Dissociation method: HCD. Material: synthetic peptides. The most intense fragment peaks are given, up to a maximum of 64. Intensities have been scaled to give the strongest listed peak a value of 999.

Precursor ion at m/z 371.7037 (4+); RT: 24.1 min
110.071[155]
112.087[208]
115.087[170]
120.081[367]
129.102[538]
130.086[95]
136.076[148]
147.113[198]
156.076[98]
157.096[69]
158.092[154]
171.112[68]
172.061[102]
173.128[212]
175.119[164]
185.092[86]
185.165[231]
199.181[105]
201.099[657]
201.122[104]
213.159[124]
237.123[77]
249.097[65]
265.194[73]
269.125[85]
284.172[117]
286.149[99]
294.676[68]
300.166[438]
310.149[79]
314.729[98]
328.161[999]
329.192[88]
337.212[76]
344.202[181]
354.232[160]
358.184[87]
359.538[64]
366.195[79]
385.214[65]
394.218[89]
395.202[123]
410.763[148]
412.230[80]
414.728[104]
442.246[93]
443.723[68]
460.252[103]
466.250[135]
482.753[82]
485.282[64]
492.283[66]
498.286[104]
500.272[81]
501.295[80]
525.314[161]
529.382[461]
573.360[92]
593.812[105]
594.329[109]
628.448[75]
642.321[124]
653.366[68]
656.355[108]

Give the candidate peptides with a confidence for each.
PSISKSDLMIQHK [0.99]

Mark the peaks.
110.071 Imm-H | 129.102 y1-H2O | 130.086 y1-NH3 | 147.113 y1 | 157.096 a2 | 185.092 b2 | 284.172 y2 | 358.184 b7(2+) | 394.218 y3-H2O | 395.202 y3-NH3 | 412.230 y3 | 414.728 b8(2+) | 525.314 y4 | 593.812 y10(2+) | 656.355 y5